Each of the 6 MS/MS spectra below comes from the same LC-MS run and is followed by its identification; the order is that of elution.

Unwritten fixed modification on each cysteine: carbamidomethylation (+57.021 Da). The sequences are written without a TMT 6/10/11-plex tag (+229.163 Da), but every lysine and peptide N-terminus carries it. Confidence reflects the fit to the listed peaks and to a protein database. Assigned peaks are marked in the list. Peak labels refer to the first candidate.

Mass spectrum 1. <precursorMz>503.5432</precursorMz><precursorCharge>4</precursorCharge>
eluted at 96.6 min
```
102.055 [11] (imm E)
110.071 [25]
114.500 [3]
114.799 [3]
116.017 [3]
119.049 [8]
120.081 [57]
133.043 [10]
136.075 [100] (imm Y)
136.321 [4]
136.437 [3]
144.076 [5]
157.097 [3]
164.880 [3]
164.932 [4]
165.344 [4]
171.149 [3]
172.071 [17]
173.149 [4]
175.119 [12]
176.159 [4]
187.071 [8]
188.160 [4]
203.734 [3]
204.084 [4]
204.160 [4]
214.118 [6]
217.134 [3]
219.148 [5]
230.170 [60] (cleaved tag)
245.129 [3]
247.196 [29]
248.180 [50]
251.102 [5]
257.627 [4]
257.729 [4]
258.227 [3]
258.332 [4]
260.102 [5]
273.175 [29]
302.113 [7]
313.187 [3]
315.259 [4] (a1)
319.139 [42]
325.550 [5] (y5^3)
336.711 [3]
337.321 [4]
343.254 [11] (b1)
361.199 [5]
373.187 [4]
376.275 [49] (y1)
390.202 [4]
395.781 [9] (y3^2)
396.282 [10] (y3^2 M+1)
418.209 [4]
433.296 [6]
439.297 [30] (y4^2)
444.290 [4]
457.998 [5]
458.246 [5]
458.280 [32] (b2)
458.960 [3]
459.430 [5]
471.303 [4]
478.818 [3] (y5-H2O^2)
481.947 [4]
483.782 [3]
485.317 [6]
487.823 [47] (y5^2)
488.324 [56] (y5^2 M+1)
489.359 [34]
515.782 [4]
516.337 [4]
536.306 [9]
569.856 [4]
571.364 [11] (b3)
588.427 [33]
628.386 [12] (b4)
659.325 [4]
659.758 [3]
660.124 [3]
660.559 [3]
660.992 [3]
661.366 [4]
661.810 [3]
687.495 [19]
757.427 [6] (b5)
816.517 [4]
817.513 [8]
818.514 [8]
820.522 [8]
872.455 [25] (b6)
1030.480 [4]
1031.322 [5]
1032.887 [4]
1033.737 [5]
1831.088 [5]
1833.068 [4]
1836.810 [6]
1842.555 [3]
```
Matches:
1. LDLGEDYPSGKK at M+2 (confident, 98%)
Elemental formula: C82[13C]12H152N17[15N]3O27
Calculated monoisotopic mass: 2008.1449 Da
Explained intensity: 42%

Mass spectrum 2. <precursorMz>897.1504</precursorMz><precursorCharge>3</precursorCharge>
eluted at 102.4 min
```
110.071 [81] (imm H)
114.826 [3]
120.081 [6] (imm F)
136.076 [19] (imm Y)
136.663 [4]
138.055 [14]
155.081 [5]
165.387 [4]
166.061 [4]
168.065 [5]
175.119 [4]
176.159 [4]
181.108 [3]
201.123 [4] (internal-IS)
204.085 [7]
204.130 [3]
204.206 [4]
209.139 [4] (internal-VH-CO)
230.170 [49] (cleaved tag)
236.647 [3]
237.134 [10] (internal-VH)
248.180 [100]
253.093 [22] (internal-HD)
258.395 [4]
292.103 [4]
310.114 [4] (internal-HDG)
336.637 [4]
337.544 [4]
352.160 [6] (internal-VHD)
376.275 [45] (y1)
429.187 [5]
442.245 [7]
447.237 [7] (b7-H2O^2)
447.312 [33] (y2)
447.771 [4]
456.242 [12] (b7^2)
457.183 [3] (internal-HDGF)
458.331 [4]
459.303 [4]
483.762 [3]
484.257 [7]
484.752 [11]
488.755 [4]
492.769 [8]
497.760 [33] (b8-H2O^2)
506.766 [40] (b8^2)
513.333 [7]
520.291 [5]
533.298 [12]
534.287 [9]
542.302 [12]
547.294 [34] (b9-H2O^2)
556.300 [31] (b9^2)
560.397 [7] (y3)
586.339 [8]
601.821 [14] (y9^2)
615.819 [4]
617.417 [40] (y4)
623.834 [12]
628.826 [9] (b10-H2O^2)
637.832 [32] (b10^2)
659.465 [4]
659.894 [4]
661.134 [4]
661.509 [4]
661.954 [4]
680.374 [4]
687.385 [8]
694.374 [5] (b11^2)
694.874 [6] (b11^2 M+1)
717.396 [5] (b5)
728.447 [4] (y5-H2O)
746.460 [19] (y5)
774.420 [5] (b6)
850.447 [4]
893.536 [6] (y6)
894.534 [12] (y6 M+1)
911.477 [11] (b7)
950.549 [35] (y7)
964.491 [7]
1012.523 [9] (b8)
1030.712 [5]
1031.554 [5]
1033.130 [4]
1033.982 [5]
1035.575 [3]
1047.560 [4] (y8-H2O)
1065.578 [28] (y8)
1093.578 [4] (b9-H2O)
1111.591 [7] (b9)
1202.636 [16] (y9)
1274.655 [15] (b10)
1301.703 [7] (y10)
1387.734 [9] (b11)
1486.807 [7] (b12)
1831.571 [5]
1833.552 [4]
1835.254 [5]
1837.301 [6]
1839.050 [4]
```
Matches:
1. TGISEGHTVYIVHDGFEGLAK at M+1 (confident, 99%)
Elemental formula: C116[13C]8H192N28[15N]2O36
Calculated monoisotopic mass: 2687.4325 Da
Explained intensity: 65%

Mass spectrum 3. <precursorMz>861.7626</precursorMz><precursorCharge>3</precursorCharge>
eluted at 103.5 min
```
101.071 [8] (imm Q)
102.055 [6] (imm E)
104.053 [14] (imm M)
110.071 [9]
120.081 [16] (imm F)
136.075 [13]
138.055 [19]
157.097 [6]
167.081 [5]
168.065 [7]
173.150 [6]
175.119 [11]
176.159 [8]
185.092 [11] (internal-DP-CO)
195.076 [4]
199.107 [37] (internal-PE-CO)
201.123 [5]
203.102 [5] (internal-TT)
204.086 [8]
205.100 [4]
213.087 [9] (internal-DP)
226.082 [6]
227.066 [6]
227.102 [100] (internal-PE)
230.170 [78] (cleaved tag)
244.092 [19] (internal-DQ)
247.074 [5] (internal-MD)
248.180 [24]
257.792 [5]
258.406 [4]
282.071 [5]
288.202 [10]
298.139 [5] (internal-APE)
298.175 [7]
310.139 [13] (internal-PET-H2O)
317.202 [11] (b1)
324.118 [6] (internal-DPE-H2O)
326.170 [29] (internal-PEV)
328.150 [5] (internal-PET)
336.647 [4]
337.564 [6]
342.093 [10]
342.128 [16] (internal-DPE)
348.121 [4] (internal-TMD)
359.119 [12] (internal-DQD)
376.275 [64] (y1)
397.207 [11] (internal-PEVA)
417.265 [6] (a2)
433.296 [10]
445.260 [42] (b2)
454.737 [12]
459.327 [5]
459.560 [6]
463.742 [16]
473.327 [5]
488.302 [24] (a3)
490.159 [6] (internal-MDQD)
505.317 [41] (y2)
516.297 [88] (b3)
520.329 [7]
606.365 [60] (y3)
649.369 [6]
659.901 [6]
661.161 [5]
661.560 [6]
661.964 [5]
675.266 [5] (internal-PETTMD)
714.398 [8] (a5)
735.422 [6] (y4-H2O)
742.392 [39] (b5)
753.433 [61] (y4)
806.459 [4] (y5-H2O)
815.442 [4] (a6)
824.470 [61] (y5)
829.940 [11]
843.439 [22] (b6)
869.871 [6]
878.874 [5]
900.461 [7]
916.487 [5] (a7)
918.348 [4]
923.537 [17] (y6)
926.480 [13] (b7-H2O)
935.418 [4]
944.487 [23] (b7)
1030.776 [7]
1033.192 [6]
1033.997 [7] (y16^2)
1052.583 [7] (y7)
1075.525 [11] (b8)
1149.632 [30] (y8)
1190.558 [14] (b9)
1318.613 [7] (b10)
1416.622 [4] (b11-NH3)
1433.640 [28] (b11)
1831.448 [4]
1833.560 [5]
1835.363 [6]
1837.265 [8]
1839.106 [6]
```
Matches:
1. SQAPETTMDQDPEVAFTEK at M+1 (confident, 99%)
Elemental formula: C105[13C]8H178N24[15N]2O40S
Calculated monoisotopic mass: 2581.2623 Da
Explained intensity: 76%

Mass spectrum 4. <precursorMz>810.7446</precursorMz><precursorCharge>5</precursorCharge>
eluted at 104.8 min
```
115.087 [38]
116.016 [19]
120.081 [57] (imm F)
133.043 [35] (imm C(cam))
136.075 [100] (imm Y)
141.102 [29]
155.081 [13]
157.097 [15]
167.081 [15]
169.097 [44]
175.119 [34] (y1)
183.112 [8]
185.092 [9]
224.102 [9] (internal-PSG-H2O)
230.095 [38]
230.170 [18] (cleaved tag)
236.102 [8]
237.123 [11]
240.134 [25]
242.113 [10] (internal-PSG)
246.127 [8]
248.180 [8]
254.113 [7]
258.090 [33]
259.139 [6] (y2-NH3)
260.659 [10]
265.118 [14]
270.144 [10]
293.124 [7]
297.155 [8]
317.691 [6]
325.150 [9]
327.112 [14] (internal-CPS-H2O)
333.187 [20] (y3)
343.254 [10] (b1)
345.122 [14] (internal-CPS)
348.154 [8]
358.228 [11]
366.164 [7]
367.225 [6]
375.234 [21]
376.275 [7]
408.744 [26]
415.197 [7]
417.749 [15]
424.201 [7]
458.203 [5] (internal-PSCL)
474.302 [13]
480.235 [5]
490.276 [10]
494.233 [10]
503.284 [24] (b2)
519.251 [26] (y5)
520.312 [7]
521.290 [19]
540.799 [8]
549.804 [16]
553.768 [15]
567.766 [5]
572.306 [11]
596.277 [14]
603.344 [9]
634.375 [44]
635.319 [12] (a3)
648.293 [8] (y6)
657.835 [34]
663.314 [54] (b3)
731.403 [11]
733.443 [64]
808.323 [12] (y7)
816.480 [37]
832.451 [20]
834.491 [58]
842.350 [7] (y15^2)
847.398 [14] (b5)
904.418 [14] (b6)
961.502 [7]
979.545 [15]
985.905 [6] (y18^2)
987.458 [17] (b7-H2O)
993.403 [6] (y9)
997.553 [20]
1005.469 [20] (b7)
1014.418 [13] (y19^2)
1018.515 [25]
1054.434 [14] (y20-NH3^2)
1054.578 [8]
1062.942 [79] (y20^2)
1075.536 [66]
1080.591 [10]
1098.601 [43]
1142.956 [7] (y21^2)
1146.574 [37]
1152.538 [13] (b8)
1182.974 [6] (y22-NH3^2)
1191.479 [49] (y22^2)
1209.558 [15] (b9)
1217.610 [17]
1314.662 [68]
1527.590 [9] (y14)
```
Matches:
1. LCCPSGTFGPSCLPCPGGTERPCGGYGQCEGEGTR at M+2 (fairly confident, 90%)
Elemental formula: C161[13C]4H256N49[15N]O57S6
Calculated monoisotopic mass: 4046.7099 Da
Explained intensity: 38%

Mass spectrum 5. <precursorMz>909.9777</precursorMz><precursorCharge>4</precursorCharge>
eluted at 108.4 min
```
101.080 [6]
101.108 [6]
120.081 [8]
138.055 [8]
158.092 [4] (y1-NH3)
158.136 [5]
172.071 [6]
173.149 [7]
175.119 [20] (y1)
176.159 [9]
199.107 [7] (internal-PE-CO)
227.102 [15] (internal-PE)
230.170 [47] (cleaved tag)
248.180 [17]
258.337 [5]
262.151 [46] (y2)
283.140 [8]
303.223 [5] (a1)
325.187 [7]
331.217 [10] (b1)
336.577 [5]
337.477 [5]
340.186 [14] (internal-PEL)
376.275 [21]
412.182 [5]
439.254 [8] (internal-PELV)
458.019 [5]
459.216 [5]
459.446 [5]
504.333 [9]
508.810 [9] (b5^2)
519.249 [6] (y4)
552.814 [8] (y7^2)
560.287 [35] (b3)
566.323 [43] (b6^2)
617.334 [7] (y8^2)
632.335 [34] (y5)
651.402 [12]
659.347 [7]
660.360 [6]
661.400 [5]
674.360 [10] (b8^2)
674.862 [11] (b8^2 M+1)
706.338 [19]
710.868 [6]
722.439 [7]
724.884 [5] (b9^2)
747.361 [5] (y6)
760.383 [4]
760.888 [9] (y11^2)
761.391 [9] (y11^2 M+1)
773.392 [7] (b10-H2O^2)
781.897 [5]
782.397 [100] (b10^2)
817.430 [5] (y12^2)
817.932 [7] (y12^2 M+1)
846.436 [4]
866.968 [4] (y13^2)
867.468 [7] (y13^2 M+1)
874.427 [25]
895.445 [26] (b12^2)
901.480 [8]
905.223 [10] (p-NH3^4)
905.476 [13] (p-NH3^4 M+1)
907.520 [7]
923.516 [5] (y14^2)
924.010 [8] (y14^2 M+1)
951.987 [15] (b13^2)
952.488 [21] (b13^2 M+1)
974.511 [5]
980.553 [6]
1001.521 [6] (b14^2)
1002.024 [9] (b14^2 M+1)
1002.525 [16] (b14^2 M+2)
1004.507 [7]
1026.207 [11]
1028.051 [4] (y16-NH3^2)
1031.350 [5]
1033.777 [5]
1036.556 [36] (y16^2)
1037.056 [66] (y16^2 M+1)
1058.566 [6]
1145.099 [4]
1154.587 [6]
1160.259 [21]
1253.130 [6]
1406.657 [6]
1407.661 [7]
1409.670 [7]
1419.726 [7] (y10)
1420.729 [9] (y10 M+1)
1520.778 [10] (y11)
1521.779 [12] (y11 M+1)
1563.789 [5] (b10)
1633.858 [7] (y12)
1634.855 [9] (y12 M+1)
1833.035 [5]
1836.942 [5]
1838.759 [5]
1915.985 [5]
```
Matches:
1. TNDVKDSETDPELVITGEEKDIQESR at M+2 (confident, 99%)
Elemental formula: C145[13C]12H259N36[15N]3O58
Calculated monoisotopic mass: 3633.8830 Da
Explained intensity: 67%

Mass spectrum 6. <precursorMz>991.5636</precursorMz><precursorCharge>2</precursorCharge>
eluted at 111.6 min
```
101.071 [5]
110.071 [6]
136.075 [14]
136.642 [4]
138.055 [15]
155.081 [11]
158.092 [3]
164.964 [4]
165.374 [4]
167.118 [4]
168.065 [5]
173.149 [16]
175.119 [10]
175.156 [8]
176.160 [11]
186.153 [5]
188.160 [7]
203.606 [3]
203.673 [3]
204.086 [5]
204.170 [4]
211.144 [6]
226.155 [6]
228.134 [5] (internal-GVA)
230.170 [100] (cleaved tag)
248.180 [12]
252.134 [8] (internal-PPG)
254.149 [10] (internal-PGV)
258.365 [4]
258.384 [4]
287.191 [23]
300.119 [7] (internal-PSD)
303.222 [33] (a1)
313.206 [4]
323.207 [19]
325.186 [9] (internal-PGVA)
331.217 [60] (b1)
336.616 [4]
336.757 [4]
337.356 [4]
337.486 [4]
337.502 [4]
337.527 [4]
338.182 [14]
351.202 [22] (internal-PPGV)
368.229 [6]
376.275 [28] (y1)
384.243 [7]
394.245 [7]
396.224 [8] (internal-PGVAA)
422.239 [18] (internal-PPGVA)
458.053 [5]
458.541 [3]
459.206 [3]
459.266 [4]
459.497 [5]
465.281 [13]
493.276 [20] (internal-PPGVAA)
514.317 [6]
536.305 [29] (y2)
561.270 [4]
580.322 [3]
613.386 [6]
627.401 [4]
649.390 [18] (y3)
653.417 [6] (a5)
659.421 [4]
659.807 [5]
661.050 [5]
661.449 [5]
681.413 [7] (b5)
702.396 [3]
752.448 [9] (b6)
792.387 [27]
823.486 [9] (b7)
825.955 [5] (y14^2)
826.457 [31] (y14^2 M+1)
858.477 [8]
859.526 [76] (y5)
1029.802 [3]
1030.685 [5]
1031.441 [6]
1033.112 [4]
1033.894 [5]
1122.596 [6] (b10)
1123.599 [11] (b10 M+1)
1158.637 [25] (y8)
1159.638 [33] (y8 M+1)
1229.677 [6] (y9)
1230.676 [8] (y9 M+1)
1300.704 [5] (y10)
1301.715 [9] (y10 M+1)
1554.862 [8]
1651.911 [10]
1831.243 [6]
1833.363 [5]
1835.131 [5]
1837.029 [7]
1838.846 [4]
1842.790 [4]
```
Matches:
1. TPPGVAAPSDPLLCK at M+1 (confident, 99%)
Elemental formula: C83[13C]8H151N19[15N]2O25S
Calculated monoisotopic mass: 1980.1120 Da
Explained intensity: 57%

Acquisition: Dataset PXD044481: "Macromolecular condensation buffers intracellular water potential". The biological material was derived from Mus musculus. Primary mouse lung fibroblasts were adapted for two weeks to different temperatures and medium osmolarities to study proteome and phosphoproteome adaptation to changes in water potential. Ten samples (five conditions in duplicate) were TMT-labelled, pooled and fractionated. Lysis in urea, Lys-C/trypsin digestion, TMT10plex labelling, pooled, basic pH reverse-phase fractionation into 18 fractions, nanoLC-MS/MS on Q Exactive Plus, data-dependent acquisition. The sample: material: primary lung fibroblasts; tmt channels: control, hypoosmotic, hyperosmotic, low temperature, high temperature (duplicates) mixed in one run. The protease here was trypsin. For these spectra the fragmentation method was HCD.